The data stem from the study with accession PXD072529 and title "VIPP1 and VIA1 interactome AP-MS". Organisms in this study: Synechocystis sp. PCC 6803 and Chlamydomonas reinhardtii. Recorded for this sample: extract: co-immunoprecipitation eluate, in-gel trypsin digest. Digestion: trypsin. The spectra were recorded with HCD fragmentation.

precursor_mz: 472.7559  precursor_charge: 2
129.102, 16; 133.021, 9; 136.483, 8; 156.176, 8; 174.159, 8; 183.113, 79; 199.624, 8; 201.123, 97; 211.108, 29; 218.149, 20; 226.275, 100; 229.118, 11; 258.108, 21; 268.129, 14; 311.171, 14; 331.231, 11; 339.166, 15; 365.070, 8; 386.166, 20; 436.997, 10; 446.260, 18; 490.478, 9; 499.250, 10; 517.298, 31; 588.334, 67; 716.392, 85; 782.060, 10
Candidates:
* EVGAAADIAK (very strong, 99%)
Modifications: none; Elemental formula: C40H69N11O15; Theoretical neutral mass: 943.4975 Da; Intensity explained: 60%; Backbone bonds with an ion: 6 of 9; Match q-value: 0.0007; From protein: TROVE domain-containing protein (CHLRE_17g725750v5, A0A2K3CQL0); Protein positions: 134-143; Precursor neutral mass: 943.497 Da
Assignments: 129.10 [y1-H2O] | 201.12 [a2] | 211.11 [b2-H2O] | 218.15 [y2] | 229.12 [b2] | 258.11 [int(AAD)] | 268.13 [b3-H2O] | 331.23 [y3] | 339.17 [b4-H2O] | 446.26 [y4] | 499.25 [b6] | 517.30 [y5] | 588.33 [y6] | 716.39 [y8]